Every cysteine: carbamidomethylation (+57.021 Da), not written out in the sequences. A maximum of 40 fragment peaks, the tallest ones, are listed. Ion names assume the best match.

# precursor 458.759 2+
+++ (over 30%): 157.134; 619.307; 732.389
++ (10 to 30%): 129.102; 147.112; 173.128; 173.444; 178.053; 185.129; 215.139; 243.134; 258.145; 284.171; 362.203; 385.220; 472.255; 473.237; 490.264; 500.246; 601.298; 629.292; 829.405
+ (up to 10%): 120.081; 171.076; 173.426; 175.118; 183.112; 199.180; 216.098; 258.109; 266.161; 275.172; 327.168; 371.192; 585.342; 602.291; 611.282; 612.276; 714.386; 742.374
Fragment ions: y1 +K = 147.112 | y2 +Q = 275.172 | y3 +S = 362.203 | y4 +Q = 490.264 | y5 +E = 619.307 | y6 +L = 732.389 | b2 +AL = 185.129 | y1-H2O = 129.102 | y2-NH3 = 258.145 | y4-H2O = 472.255 | y4-NH3 = 473.237 | y5-H2O = 601.298 | y6-H2O = 714.386 | a2 = 157.134 | int(LE-CO) = 215.139 | int(QS) = 216.098 | int(LE) = 243.134 | int(EQ) = 258.109 | int(LEQ) = 371.192
Top hit: ALLEQSQK
Conf.: near certain, 99%
Formula: C39H69N11O14; Bonds covered: 6 of 7; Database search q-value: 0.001; Source protein: RAB6-interacting golgin (Gorab, Q8BRM2); Protein positions: 43-50; Measured neutral mass: 915.503 Da

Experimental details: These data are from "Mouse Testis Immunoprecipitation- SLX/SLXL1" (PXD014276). Derived from Mus musculus. Conditions of this sample: material: testis lysate; treatment: SLX/SLXL1 antibody immunoprecipitation. Digestion: trypsin. The method of fragmentation was HCD.